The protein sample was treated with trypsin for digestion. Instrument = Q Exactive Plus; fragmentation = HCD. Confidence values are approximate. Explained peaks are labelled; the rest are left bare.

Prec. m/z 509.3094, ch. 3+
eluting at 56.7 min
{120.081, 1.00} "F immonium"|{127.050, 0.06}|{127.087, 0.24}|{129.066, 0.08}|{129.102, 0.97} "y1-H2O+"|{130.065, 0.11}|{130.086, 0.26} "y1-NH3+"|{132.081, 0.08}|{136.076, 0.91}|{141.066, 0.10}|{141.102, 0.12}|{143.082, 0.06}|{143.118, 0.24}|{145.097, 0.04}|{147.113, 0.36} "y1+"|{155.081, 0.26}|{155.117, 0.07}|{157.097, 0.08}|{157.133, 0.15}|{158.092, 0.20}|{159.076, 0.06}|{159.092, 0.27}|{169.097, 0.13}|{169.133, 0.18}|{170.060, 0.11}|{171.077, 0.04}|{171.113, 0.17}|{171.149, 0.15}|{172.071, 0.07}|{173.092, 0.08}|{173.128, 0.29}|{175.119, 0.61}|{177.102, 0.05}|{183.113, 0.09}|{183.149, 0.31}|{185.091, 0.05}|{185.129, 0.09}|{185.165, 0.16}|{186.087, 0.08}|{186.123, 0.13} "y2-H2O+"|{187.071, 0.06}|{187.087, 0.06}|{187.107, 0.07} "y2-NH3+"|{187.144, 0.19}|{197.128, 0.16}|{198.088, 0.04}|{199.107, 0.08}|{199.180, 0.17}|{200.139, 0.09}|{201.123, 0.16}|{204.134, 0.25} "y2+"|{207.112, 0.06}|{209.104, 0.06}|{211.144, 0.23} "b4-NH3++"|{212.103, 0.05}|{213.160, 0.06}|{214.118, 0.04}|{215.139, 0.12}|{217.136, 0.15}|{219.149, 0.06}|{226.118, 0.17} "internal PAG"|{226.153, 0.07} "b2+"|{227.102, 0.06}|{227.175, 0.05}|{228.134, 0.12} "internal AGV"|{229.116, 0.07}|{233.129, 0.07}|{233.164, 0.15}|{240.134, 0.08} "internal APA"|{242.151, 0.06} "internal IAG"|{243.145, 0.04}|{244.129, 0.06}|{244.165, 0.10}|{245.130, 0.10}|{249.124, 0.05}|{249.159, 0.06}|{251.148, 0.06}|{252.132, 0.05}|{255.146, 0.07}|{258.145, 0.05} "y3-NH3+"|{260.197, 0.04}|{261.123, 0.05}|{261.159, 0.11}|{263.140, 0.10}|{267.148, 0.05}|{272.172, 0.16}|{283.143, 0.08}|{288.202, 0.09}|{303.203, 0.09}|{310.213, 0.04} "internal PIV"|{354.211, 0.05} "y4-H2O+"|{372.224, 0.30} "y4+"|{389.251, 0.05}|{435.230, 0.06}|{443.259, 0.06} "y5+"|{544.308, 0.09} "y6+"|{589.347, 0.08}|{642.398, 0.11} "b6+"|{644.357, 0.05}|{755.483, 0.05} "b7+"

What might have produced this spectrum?
1. KPIVGFIAGVTAPAGK | confident, 99%

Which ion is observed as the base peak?
The peak at m/z 120.081 comes from F immonium, that is, the immonium ion of phenylalanine.

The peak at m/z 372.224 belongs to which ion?
The signal at m/z 372.224 corresponds to y4+, namely the last 4 residues (PAGK), charge 1+.